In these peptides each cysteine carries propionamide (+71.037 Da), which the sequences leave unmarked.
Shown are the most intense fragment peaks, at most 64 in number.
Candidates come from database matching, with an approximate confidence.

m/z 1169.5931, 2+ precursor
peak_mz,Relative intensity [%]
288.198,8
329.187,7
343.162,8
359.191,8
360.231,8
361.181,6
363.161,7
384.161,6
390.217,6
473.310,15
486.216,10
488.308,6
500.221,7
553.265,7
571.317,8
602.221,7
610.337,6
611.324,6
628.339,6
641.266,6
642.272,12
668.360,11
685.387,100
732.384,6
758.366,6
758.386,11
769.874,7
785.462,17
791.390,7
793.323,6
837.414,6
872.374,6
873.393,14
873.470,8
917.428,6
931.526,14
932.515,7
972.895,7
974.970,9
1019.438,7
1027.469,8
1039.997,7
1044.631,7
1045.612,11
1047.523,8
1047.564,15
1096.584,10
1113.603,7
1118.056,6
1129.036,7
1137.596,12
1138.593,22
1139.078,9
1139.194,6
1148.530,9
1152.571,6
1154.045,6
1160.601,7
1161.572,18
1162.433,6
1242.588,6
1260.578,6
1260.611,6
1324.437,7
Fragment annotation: 473.310 is y4; 685.387 is y6; 931.526 is y8; 1047.564 is y19(2+); 500.221 is b5; 872.374 is b9; 1019.438 is b10; 571.317 is y5-17; 668.360 is y6-17; 1148.530 is b11-18; 1137.596 is precursor-64(2+); 1160.601 is precursor-18(2+); 343.162 is internal-PSAS; 360.231 is internal-LFV
Call: M(+15.99)PPSASAVDFFQLFVPDNVLK (fairly confident, 90%)
Modified residues: oxidation on M1 | Elemental formula: C109H164N24O31S | Calculated mass: 2337.1715 Da | Precursor error: +0.1 ppm | Explained intensity: 36% | Bonds covered: 7 of 20 | Protein's organism: Homo sapiens | Measured neutral mass: 2337.172 Da | Stretches of unproven order: M1-P2, P3-A5, S6-D9, F11-L13, F14-V15, P16-D17, N18-K21

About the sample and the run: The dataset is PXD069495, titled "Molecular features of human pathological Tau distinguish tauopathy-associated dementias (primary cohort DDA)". organism=Homo sapiens. Sample conditions: material: cerebral cortex; clinical group: chronic traumatic encephalopathy; extract: sarkosyl-insoluble fraction. Proteins were subjected to digestion with trypsin. Measured on timsTOF Pro.